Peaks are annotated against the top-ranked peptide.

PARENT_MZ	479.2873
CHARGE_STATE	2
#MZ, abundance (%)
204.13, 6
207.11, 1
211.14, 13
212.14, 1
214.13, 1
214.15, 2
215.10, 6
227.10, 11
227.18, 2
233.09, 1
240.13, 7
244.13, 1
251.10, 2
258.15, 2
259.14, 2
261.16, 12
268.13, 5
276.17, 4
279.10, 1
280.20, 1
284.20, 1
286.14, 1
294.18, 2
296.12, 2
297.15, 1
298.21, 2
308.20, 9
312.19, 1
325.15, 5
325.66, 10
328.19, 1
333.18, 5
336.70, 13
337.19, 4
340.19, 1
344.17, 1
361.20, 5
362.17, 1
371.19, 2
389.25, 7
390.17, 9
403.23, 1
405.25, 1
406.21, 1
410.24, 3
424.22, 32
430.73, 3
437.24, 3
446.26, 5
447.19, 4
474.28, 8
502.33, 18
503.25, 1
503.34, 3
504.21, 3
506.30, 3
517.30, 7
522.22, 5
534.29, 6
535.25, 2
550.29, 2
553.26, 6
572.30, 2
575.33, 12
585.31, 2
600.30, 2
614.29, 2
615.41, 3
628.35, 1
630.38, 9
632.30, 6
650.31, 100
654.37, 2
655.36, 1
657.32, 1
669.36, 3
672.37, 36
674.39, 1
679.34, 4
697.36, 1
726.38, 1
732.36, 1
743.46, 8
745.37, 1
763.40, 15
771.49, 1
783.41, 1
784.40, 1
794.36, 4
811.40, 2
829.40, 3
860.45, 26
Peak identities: b2 215.10, y2-H2O 258.15, b3 328.19, y3 333.18, y4 446.26, y5 517.30, y6 630.38, y7 743.46
Sequence: DVILAIGEK
Estimated probability: 50%

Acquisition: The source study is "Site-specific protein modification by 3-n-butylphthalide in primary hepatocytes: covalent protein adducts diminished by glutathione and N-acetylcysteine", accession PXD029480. Material from Rattus norvegicus was analysed. Enzyme: trypsin. The spectra were recorded on Q Exactive HF-X.